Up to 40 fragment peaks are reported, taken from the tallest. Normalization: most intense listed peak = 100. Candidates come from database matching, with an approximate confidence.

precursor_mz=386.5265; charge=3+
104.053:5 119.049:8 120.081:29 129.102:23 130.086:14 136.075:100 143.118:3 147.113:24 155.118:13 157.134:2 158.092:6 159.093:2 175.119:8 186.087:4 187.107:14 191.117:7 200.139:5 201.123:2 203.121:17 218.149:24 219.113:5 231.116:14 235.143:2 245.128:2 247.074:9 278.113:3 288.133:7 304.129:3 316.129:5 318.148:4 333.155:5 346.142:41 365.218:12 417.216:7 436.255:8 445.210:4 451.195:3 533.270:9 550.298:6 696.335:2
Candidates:
1) VMDVYNAFAK (99%)
Modifications: none | Calculated monoisotopic mass: 1156.5587 Da | Precursor mass error: -0.9 ppm | Bond coverage: 8 of 9 | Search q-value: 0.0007 | Observed mass: 1156.558 Da | Order not shown by the fragments: V1-M2
Fragment assignments:
147.113 → y1
218.149 → y2
365.218 → y3
436.255 → y4
550.298 → y5
231.116 → b2
346.142 → b3
445.210 → b4
129.102 → y1-H2O
130.086 → y1-NH3
200.139 → y2-H2O
201.123 → y2-NH3
533.270 → y5-NH3
696.335 → y6-NH3
203.121 → a2
318.148 → a3
417.216 → a4
158.092 → internal-NA-CO
186.087 → internal-NA
191.117 → internal-AF-CO
219.113 → internal-AF
247.074 → internal-MD
278.113 → internal-YN
333.155 → internal-NAF
104.053 → immonium M
120.081 → immonium F
136.075 → immonium Y

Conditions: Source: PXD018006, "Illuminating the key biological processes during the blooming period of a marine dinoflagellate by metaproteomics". Sampled organism(s): Prorocentrum donghaiense. Trypsin digestion, Strata-X C18 desalting, high-pH reversed-phase fractionation into 10 fractions, each analysed twice by nano-LC-MS/MS on a Q Exactive HF, data-dependent top-30 acquisition, label-free. Sample conditions: material: cells (field phytoplankton); setting: coastal sea, dinoflagellate bloom area; extract: tryptic peptides, high-pH reversed-phase fraction. The proteins were cleaved with trypsin. Mass spectrometer Q Exactive HF, fragmentation HCD.